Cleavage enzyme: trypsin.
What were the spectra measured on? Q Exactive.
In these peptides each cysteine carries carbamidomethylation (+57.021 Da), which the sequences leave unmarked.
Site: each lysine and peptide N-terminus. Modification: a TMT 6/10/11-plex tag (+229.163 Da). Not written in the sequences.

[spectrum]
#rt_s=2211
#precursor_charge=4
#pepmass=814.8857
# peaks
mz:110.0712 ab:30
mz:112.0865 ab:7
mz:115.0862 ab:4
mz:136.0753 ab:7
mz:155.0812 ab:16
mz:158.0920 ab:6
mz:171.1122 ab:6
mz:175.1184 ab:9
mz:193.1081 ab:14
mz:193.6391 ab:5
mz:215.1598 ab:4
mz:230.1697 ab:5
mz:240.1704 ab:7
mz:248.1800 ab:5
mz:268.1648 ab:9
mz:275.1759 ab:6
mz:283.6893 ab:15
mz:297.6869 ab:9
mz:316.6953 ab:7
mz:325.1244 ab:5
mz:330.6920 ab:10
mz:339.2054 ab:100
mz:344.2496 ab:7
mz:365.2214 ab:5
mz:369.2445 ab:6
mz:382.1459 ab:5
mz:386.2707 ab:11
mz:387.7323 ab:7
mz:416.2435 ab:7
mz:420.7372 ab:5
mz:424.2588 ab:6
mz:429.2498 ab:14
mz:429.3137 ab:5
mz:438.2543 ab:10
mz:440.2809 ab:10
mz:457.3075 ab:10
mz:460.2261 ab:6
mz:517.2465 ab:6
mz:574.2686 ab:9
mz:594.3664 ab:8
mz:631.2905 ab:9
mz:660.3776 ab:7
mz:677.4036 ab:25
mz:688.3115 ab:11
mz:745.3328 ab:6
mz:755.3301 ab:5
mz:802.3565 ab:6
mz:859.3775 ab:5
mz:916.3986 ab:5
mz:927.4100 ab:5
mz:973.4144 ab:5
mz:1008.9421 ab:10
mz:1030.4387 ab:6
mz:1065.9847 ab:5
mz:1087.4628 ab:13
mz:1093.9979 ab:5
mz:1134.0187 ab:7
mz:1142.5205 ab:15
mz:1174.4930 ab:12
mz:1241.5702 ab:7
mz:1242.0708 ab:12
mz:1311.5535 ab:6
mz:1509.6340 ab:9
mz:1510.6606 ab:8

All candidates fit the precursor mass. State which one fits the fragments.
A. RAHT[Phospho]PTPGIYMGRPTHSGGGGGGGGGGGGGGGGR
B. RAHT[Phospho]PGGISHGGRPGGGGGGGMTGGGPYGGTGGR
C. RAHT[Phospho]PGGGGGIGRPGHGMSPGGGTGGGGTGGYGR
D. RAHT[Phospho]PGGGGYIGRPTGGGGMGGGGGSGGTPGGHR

RAHT[Phospho]PTPGIYMGRPTHSGGGGGGGGGGGGGGGGR, option A.

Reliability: 0.98
Marked peaks: 339.2054 [b4-H3PO4^2], 110.0712 [imm(H)], 677.4036 [b4-H3PO4], 155.0812 [int(PG)], 1142.5205 [y28^2], 1087.4628 [y17], 1242.0708 [y30^2 M+1], 1174.4930 [y18], 688.3115 [y10], 386.2707 [b1], 438.2543 [b6-H3PO4^2], 1008.9421 [y25^2], 440.2809 [b2-NH3], 457.3075 [b2], 297.6869 [b3^2], 631.2905 [y9], 175.1184 [y1], 268.1648 [int(PGI)], 574.2686 [y8], 594.3664 [b3], 1241.5702 [y30^2], 387.7323 [b5-H3PO4^2], 112.0865 [imm(R-NH3)], 136.0753 [imm(Y)], 158.0920 [y1-NH3], 745.3328 [y11], 1030.4387 [y16], 1311.5535 [y19], 802.3565 [y12], 460.2261 [y6], 517.2465 [y7], 171.1122 [int(GI)], 1093.9979 [y27^2], 916.3986 [y14], 429.3137 [a2], 859.3775 [y13], 927.4100 [y24^2], 230.1697 [intact tag], 193.6391 [b1^2], 973.4144 [y15], 755.3301 [y21^2]